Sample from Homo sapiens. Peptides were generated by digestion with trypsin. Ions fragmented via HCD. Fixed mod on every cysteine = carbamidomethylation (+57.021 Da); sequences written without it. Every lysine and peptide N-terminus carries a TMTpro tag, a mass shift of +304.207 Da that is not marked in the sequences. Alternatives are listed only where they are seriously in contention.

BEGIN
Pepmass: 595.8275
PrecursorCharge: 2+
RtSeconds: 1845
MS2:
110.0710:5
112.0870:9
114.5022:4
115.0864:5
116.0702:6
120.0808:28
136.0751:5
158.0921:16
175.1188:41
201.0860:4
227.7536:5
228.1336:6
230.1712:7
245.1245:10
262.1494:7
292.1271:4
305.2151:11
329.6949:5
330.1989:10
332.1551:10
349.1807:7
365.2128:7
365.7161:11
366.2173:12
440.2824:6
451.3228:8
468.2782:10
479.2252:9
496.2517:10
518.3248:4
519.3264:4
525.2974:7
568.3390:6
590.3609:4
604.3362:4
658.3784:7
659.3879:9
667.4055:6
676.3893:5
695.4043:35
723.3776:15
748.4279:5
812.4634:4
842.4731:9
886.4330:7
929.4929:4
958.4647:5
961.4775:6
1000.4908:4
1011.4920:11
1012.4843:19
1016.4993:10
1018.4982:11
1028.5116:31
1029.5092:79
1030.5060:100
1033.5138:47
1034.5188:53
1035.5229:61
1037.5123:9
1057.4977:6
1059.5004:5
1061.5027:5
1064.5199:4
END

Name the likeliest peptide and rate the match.
#1 YGAVFSSR, probability 99%

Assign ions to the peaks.
175.1188 [y1+], 695.4043 [b4+], 120.0808 [F immonium], 158.0921 [y1-NH3+], 723.3776 [y7+], 305.2151 [tag ion], 245.1245 [y2-NH3+], 468.2782 [b1+], 332.1551 [y3-NH3+], 496.2517 [y4+], 112.0870 [R-NH3 immonium], 842.4731 [b5+], 479.2252 [y4-NH3+], 525.2974 [b2+], 262.1494 [y2+], 349.1807 [y3+], 228.1336 [internal GAV], 667.4055 [a4+], 440.2824 [a1+], 568.3390 [a3+], 136.0751 [Y immonium]